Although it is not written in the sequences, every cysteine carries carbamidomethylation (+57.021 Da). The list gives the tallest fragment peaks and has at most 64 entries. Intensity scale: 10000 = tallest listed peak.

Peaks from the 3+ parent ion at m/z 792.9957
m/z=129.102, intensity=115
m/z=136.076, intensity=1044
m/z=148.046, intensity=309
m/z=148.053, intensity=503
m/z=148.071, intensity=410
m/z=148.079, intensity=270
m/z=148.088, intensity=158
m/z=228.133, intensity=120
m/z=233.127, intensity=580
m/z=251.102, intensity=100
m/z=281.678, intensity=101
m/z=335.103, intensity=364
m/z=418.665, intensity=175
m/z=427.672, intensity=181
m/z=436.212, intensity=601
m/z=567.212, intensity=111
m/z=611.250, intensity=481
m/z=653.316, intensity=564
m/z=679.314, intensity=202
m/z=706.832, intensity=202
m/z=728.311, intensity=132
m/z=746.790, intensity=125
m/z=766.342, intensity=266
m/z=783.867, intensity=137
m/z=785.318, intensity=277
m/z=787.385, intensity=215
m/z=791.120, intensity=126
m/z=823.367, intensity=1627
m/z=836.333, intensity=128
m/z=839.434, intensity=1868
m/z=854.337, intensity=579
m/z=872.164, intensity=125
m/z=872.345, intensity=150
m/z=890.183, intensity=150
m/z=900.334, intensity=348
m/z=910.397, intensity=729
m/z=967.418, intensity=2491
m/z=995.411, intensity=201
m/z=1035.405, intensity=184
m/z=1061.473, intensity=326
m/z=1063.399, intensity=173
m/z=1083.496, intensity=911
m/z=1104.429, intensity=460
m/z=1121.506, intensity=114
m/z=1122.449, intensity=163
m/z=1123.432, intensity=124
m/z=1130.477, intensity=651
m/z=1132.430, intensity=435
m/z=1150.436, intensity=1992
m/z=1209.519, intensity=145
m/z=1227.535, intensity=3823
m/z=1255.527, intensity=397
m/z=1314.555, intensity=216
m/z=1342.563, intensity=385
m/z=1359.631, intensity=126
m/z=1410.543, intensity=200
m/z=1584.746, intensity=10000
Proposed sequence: HGSGSGQSSSYS(+27.99)PYGSGSGWSSSR
Match confidence: 0.85
Other possibilities: other [0.15]
Monoisotopic mass: 2375.9639 Da | Bond coverage: 12 of 23 | Protein's organism: Homo sapiens | Measured neutral mass: 2375.965 Da | Order not shown by the fragments: H1-Q7, G19-W20, S21-R24
Matched peaks:
  136.08 Y immonium
  251.10 int. SY
  427.67 b10-H2O²⁺
  436.21 y4
  567.21 b12-NH3²⁺
  611.25 b7
  679.31 y6
  766.34 y7
  785.32 b9
  823.37 y8
  854.34 b10-H2O
  872.35 b10
  910.40 y9
  967.42 y10
  1035.41 b11
  1130.48 y11
  1132.43 b12-H2O
  1150.44 b12
  1209.52 y12-H2O
  1227.54 y12
  1342.56 y13
  1410.54 b14

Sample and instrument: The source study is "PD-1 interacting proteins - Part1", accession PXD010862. The sample material stems from Mus musculus. The sample: material: CD4+ effector T cells; extract: Strep-Tactin affinity purification of PD-1 complexes. Protein digestion was performed with trypsin. The instrument was Orbitrap Fusion Lumos. The software merged each recognised isotope cluster into one peak at charge 1.